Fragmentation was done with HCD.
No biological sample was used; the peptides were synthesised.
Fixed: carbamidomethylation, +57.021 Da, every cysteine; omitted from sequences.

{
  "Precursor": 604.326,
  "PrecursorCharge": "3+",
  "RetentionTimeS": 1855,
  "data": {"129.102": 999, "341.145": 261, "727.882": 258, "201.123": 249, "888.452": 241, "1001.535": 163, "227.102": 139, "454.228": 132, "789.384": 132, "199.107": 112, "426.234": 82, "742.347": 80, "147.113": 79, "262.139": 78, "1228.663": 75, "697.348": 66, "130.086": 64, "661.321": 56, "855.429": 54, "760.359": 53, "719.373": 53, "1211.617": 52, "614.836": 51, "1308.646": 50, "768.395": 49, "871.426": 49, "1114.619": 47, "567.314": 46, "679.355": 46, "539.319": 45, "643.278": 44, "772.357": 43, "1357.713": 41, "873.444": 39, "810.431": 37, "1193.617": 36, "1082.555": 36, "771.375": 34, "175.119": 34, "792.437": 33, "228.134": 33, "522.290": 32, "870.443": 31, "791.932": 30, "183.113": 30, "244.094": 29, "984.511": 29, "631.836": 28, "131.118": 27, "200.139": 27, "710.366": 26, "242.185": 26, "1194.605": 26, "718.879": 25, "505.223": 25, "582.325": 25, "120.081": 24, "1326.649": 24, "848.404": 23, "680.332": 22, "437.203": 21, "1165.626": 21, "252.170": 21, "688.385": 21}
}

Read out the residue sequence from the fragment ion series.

The precursor sits at m/z 604.326 with charge 3+, so the neutral mass is 1809.956 Da.

y series, C-terminal residue first, counted from water plus a proton (19.018):
y1 147.113: +128.095 = K
y2 262.139: +115.026 = D
y4 505.223: +243.084 = possibly D + Q, or E + N, or G + W
y5 661.321: +156.098 = R
y6 789.384: +128.063 = Q
y7 888.452: +99.068 = V
y8 1001.535: +113.083 = L/I
y9 1114.619: +113.084 = L/I
y10 1228.663: +114.044 = N
y11 1357.713: +129.050 = E
Last y -> MH+ (whole peptide): 453.25 = an unresolved gap

b series, read from the N-terminus, beginning at a proton (1.007):
b? 697.348: +696.341 = an unresolved gap
b? 810.431: +113.083 = L/I

Sequence with mass gaps: [453.25 Da]ENLLVQR[243.084 Da]DK. Mass does not tell L from I, so L stands for either.

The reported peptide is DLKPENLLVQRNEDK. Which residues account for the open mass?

Gap 453.25 -> DLKP (453.259)
Gap 243.084 -> NE (243.086)
The peptide's calculated mass is 1809.958 Da.

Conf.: almost certain
Fragment matches: y1-H2O at 129.102, y1-NH3 at 130.086, y1 at 147.113, internal PE-CO at 199.107, internal NL-CO at 200.139, a2 at 201.123, internal PE at 227.102, internal NL at 228.134, internal LK at 242.185, internal EN at 244.094, y2 at 262.139, internal PEN at 341.145, internal PENL at 454.228, y4 at 505.223, b10-NH3++ at 567.314, y10++ at 614.836, y5 at 661.321, y11++ at 679.355, b6 at 697.348, y12-H2O++ at 718.879, y12-NH3++ at 719.373, y12++ at 727.882, y6-H2O at 771.375, y6-NH3 at 772.357, y6 at 789.384, y13++ at 791.932, y13++ isotope at 792.437, b7 at 810.431, y7-H2O at 870.443, y7-NH3 at 871.426, y7 at 888.452, y8-NH3 at 984.511, y8 at 1001.535, y9 at 1114.619, y10 at 1228.663, y11 at 1357.713